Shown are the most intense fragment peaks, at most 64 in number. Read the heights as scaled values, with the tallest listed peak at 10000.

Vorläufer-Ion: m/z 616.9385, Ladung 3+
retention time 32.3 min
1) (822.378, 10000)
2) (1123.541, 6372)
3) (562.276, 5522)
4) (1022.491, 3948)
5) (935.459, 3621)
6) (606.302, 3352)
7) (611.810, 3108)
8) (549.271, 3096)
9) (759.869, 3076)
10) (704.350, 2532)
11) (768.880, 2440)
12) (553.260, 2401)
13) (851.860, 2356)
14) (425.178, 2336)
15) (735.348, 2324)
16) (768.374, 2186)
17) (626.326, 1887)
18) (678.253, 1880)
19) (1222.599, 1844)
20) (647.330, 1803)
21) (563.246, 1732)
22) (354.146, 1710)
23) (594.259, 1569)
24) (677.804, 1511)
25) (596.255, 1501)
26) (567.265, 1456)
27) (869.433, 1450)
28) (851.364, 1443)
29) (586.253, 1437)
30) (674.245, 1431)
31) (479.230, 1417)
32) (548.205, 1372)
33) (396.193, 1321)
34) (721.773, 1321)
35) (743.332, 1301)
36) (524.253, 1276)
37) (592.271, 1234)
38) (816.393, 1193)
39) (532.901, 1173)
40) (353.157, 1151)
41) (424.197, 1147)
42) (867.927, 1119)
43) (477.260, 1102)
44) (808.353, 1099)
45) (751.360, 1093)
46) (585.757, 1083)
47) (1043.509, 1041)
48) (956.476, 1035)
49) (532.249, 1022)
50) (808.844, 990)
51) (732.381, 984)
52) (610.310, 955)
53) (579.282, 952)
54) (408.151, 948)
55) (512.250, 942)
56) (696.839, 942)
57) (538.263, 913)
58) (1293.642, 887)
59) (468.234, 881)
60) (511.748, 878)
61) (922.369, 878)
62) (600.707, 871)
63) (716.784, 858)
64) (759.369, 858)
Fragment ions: 851.860 = b14 2+; 677.804 = y11 2+; 869.433 = y7; 851.364 = y14 2+; 674.245 = b11 2+; 721.773 = b12-H2O 2+; 743.332 = y12 2+; 1043.509 = y9; 956.476 = y8; 732.381 = y6
Possible identities: {"FSEMC[+71.0371]HSSHDDLEIK": 0.90}
Chemical formula: C77H117N21O28S2; Mass error: +6.4 ppm; Share of listed intensity explained: 12%; Cleavages seen: 9 of 14; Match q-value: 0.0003; Protein: Protein EFR3 homolog B (EFR3B, Q9Y2G0); Order not fixed by the main ion series: S2-E3, C5-H6, L12-I14

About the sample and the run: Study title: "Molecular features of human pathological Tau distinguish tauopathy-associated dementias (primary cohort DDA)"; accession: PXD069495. Sample organism: Homo sapiens. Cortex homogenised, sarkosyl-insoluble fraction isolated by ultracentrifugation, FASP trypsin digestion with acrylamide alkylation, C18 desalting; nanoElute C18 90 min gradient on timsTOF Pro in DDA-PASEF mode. Experimental condition: material: cerebral cortex; clinical group: chronic traumatic encephalopathy; extract: sarkosyl-insoluble fraction. The enzyme used for digestion was trypsin. Source instrument: timsTOF Pro.